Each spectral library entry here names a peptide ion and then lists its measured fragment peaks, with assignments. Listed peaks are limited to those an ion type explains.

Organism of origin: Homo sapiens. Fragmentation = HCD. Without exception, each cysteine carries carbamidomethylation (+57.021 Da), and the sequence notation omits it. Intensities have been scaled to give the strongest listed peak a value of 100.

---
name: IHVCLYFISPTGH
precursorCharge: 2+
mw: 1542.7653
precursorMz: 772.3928
peaks:
- mz: 213.10
  intensity: 31.9
  annotation: "y2"
- mz: 223.15
  intensity: 9.7
  annotation: "a2"
- mz: 251.15
  intensity: 100.0
  annotation: "b2"
- mz: 350.22
  intensity: 38.3
  annotation: "b3"
- mz: 411.20
  intensity: 61.4
  annotation: "y4"
- mz: 498.23
  intensity: 56.0
  annotation: "y5"
- mz: 623.33
  intensity: 10.8
  annotation: "b5"
- mz: 715.84
  intensity: 9.2
  annotation: "y12²⁺"
- mz: 758.39
  intensity: 13.9
  annotation: "y7"
- mz: 786.40
  intensity: 11.2
  annotation: "b6"
- mz: 933.46
  intensity: 10.5
  annotation: "b7"
- mz: 1034.55
  intensity: 12.0
  annotation: "y9"
- mz: 1194.57
  intensity: 31.6
  annotation: "y10"
- mz: 1293.62
  intensity: 47.2
  annotation: "y11"
Est. probability: 99%

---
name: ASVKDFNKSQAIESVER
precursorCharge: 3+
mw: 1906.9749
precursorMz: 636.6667
peaks:
- mz: 131.08
  intensity: 4.4
  annotation: "a2"
- mz: 159.08
  intensity: 10.0
  annotation: "b2"
- mz: 175.12
  intensity: 36.7
  annotation: "y1"
- mz: 216.10
  intensity: 8.7
  annotation: "int. SQ"
- mz: 228.17
  intensity: 7.4
  annotation: "int. VK"
- mz: 240.13
  intensity: 27.4
  annotation: "b3-H2O"
- mz: 287.14
  intensity: 8.3
  annotation: "y2-NH3"
- mz: 304.16
  intensity: 6.2
  annotation: "y2"
- mz: 403.23
  intensity: 11.9
  annotation: "y3"
- mz: 457.24
  intensity: 10.1
  annotation: "y8-H2O²⁺"
- mz: 489.26
  intensity: 9.5
  annotation: "b9²⁺"
- mz: 490.26
  intensity: 55.9
  annotation: "y4"
- mz: 501.27
  intensity: 9.3
  annotation: "b5"
- mz: 544.77
  intensity: 11.0
  annotation: "b10-NH3²⁺"
- mz: 573.81
  intensity: 10.0
  annotation: "y10²⁺"
- mz: 619.30
  intensity: 100.0
  annotation: "y5"
- mz: 630.65
  intensity: 8.1
  annotation: "precursor-H2O³⁺"
- mz: 630.83
  intensity: 7.8
  annotation: "y11²⁺"
- mz: 630.99
  intensity: 30.3
  annotation: "precursor-NH3³⁺"
- mz: 648.34
  intensity: 11.1
  annotation: "b6"
- mz: 704.37
  intensity: 14.8
  annotation: "y12²⁺"
- mz: 732.39
  intensity: 79.4
  annotation: "y6"
- mz: 761.88
  intensity: 70.3
  annotation: "y13²⁺"
- mz: 803.42
  intensity: 83.1
  annotation: "y7"
- mz: 825.92
  intensity: 31.2
  annotation: "y14²⁺"
- mz: 931.49
  intensity: 40.8
  annotation: "y8"
- mz: 1018.52
  intensity: 50.3
  annotation: "y9"
Est. probability: 99%

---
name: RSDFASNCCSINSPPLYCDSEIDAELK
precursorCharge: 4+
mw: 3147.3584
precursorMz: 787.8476
peaks:
- mz: 120.08
  intensity: 44.8
  annotation: "imm F"
- mz: 129.10
  intensity: 22.7
  annotation: "y1-H2O"
- mz: 130.09
  intensity: 21.0
  annotation: "y1-NH3"
- mz: 133.04
  intensity: 37.8
  annotation: "imm C(cam)"
- mz: 136.08
  intensity: 100.0
  annotation: "imm Y"
- mz: 147.11
  intensity: 38.0
  annotation: "y1"
- mz: 260.20
  intensity: 23.0
  annotation: "y2"
- mz: 308.20
  intensity: 26.8
  annotation: "int. PPL"
- mz: 469.69
  intensity: 23.9
  annotation: "b8²⁺"
- mz: 575.30
  intensity: 28.5
  annotation: "y5"
- mz: 577.28
  intensity: 42.9
  annotation: "b5"
- mz: 664.30
  intensity: 15.6
  annotation: "b6"
- mz: 688.39
  intensity: 37.8
  annotation: "y6"
- mz: 750.30
  intensity: 29.8
  annotation: "b13²⁺"
- mz: 778.35
  intensity: 37.1
  annotation: "b7"
- mz: 816.38
  intensity: 15.5
  annotation: "y14-H2O²⁺"
- mz: 817.42
  intensity: 20.2
  annotation: "y7"
- mz: 825.39
  intensity: 69.4
  annotation: "y14²⁺"
- mz: 904.46
  intensity: 27.3
  annotation: "y8"
- mz: 938.39
  intensity: 15.6
  annotation: "b8"
- mz: 1019.49
  intensity: 40.1
  annotation: "y9"
- mz: 1179.53
  intensity: 30.7
  annotation: "y10"
- mz: 1185.42
  intensity: 15.4
  annotation: "b10"
- mz: 1342.56
  intensity: 16.3
  annotation: "y11"
Est. probability: 99%

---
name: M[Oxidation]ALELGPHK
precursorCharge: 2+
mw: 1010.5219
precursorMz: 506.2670
peaks:
- mz: 110.07
  intensity: 21.7
  annotation: "imm H"
- mz: 129.10
  intensity: 21.4
  annotation: "y1-H2O"
- mz: 130.09
  intensity: 10.6
  annotation: "y1-NH3"
- mz: 147.11
  intensity: 18.1
  annotation: "y1"
- mz: 155.08
  intensity: 12.4
  annotation: "b2-CH4SO"
- mz: 191.08
  intensity: 100.0
  annotation: "a2"
- mz: 207.12
  intensity: 6.9
  annotation: "int. PH-CO"
- mz: 215.14
  intensity: 14.7
  annotation: "int. LE-CO"
- mz: 219.08
  intensity: 57.3
  annotation: "b2"
- mz: 235.12
  intensity: 13.9
  annotation: "int. PH"
- mz: 243.13
  intensity: 8.5
  annotation: "int. LE"
- mz: 266.16
  intensity: 10.9
  annotation: "y2-H2O"
- mz: 268.17
  intensity: 21.8
  annotation: "b3-CH4SO"
- mz: 284.17
  intensity: 25.0
  annotation: "y2"
- mz: 292.14
  intensity: 9.5
  annotation: "int. GPH"
- mz: 332.16
  intensity: 37.2
  annotation: "b3"
- mz: 363.21
  intensity: 8.0
  annotation: "y3-H2O"
- mz: 381.22
  intensity: 34.2
  annotation: "y3"
- mz: 397.21
  intensity: 5.8
  annotation: "b4-CH4SO"
- mz: 397.23
  intensity: 4.9
  annotation: "y7²⁺"
- mz: 405.22
  intensity: 6.8
  annotation: "int. LGPH"
- mz: 420.23
  intensity: 8.1
  annotation: "y4-H2O"
- mz: 438.25
  intensity: 67.2
  annotation: "y4"
- mz: 461.21
  intensity: 8.3
  annotation: "b4"
- mz: 474.27
  intensity: 23.8
  annotation: "precursor-CH4SO²⁺"
- mz: 551.33
  intensity: 60.0
  annotation: "y5"
- mz: 567.31
  intensity: 9.3
  annotation: "b6-CH4SO"
- mz: 662.36
  intensity: 31.9
  annotation: "y6-H2O"
- mz: 680.37
  intensity: 65.4
  annotation: "y6"
- mz: 775.45
  intensity: 6.6
  annotation: "y7-H2O"
- mz: 793.46
  intensity: 73.5
  annotation: "y7"
- mz: 864.49
  intensity: 29.4
  annotation: "y8"
Est. probability: 99%

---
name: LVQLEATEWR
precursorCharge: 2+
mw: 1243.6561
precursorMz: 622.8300
peaks:
- mz: 158.09
  intensity: 9.5
  annotation: "y1-NH3"
- mz: 159.09
  intensity: 3.2
  annotation: "imm W"
- mz: 175.12
  intensity: 36.6
  annotation: "y1"
- mz: 185.16
  intensity: 100.0
  annotation: "a2"
- mz: 201.09
  intensity: 3.2
  annotation: "int. EA"
- mz: 213.16
  intensity: 29.1
  annotation: "b2"
- mz: 214.15
  intensity: 11.8
  annotation: "int. QL-CO"
- mz: 225.12
  intensity: 15.4
  annotation: "int. LE-H2O"
- mz: 228.13
  intensity: 18.2
  annotation: "int. VQ"
- mz: 242.15
  intensity: 11.0
  annotation: "int. QL"
- mz: 243.13
  intensity: 3.3
  annotation: "int. LE"
- mz: 341.22
  intensity: 43.4
  annotation: "b3"
- mz: 344.17
  intensity: 10.3
  annotation: "y2-NH3"
- mz: 353.18
  intensity: 8.0
  annotation: "int. QLE-H2O"
- mz: 361.20
  intensity: 94.8
  annotation: "y2"
- mz: 371.19
  intensity: 3.7
  annotation: "int. QLE"
- mz: 454.30
  intensity: 2.7
  annotation: "b4"
- mz: 490.24
  intensity: 16.1
  annotation: "y3"
- mz: 507.75
  intensity: 38.6
  annotation: "y8-H2O²⁺"
- mz: 591.29
  intensity: 38.4
  annotation: "y4"
- mz: 644.31
  intensity: 6.1
  annotation: "y5-H2O"
- mz: 662.32
  intensity: 74.5
  annotation: "y5"
- mz: 773.35
  intensity: 15.2
  annotation: "y6-H2O"
- mz: 791.36
  intensity: 84.5
  annotation: "y6"
- mz: 904.45
  intensity: 67.5
  annotation: "y7"
- mz: 1014.50
  intensity: 10.6
  annotation: "y8-H2O"
- mz: 1015.49
  intensity: 24.9
  annotation: "y8-NH3"
- mz: 1032.51
  intensity: 38.5
  annotation: "y8"
Est. probability: 90%